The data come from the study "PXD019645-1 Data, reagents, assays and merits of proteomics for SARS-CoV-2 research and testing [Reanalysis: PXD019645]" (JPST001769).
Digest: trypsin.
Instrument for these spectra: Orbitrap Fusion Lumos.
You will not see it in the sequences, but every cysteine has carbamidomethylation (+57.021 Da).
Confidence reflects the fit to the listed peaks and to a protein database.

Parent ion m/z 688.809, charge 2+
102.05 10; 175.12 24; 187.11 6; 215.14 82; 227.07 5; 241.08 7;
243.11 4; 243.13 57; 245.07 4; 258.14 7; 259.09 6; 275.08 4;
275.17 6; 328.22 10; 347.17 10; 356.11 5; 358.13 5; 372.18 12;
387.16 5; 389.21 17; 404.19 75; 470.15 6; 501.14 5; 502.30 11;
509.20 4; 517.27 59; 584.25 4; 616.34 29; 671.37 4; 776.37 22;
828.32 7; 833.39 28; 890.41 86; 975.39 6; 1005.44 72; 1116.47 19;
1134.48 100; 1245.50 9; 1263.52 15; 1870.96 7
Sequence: LEEDGGCVIGGDR
Probability correct: 99%
Competing matches: n/a
Chemical formula: C54H89N17O23S; Explained intensity: 84%; Bond coverage: 11 of 12; Residues the ladder does not order: G11-D12
Explained peaks: 1134.48 y11 | 890.41 y9 | 215.14 a2 | 404.19 y4 | 1005.44 y10 | 517.27 y5 | 243.13 b2 | 616.34 y6 | 833.39 y8 | 175.12 y1 | 776.37 y7 | 1116.47 y11-H2O | 1263.52 y12 | 347.17 y3 | 102.05 imm(E) | 241.08 internal EE-H2O | 259.09 internal EE | 227.07 internal ED-H2O | 387.16 y4-NH3 | 245.07 internal ED | 275.08 internal GGC